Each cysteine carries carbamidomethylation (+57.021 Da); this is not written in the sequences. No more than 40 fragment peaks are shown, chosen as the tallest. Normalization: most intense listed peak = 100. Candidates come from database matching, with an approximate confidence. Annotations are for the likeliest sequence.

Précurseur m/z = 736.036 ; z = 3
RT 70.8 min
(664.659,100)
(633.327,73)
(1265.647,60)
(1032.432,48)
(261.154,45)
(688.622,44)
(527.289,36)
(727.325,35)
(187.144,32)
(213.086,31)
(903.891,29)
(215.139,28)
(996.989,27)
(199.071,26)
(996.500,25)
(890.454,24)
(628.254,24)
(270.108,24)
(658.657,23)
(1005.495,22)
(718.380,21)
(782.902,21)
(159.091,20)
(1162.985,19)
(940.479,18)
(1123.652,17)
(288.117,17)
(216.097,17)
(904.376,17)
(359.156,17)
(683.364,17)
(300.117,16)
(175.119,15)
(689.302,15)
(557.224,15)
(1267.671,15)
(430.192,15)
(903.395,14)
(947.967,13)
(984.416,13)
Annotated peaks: y2 (261.154), y8 (940.479), y9++ (527.289), y11 (1265.647), y11++ (633.327), y13++ (718.380), y14++ (782.902), y16++ (890.454), y17++ (947.967), y18++ (996.500), y18+++ (664.659), b2 (215.139), y3-NH3 (359.156), a2 (187.144), int. PDS (300.117), int. PDSQE (557.224), int. PDSQEA (628.254)
Peptide candidates:
* ITPDSQEAVPDLPRPDVDNK (confidence 0.90)
Modified residues: none; Chemical formula: C94H152N26O35; Explained intensity: 52%; Cleavages seen: 9 of 19; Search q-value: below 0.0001; Protein: Centromere/kinetochore protein zw10 homolog (Zw10, G3ILM5); Location: 425-444; Taxon: Cricetulus griseus; Precursor neutral mass: 2205.086 Da

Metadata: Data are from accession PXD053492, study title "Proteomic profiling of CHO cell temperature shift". Organism(s): Cricetulus griseus. Cells were lysed in RIPA buffer with sonication, then digested with trypsin by semi-automated SP3. Peptides were separated by nano C18 reversed-phase LC with a 150 min gradient and analysed by Orbitrap DDA (top 20 HCD) in positive mode. Recorded for this sample: strain: CHO-K1 (monoclonal antibody producing); material: cells; medium: SFM-II; treatment: temperature shift to 31 °C. Peptides were produced with trypsin as the protease. Note that the data were acquired on Orbitrap Eclipse with HCD fragmentation.